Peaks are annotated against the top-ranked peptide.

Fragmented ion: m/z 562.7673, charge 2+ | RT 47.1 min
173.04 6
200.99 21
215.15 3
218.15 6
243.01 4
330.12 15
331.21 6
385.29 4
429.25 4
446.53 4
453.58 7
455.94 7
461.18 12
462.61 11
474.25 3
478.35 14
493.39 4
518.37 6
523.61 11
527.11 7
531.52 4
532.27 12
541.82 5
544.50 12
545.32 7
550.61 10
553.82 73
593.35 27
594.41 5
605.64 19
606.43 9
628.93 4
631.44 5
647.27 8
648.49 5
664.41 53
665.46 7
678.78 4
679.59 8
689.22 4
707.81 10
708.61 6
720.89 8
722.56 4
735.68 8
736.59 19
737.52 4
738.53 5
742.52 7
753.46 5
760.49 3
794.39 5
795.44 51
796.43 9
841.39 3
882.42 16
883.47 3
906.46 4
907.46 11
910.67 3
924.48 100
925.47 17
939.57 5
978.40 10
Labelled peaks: 218.15 y2 +AK, 331.21 y3 +L, 478.35 y4 +F, 593.35 y5 +D, 664.41 y6 +A, 795.44 y7 +M, 924.48 y8 +E, 200.99 b2 +AE, 330.12 b3 +E, 461.18 b4 +M, 532.27 b5 +A, 647.27 b6 +D, 794.39 b7 +F, 907.46 b8 +L, 978.40 b9 +A, 906.46 y8-H2O, 173.04 a2, 553.82 precursor-H2O²⁺, 594.41 y5+i, 665.46 y6+i, 796.43 y7+i, 925.47 y8+i
Possible identities: {"AEEMADFLAK": 0.99}
Modifications: none
Molecular formula: C49H77N11O17S
Calculated monoisotopic mass: 1123.5220 Da
Order not shown by the fragments: A1-E2

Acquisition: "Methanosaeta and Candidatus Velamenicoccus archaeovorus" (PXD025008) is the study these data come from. Conditions of this sample: run type: fraction series; organism: Methanosaeta and Candidatus Velamenicoccus archaeovorus (enrichment culture); material: cells; medium: methanogenic medium with limonene as carbon source; fraction: gel slice 10. Enzyme used for proteolysis: trypsin. Spectra were recorded on LTQ Orbitrap Velos using CID fragmentation. Fragment m/z values are accurate only to about 0.5.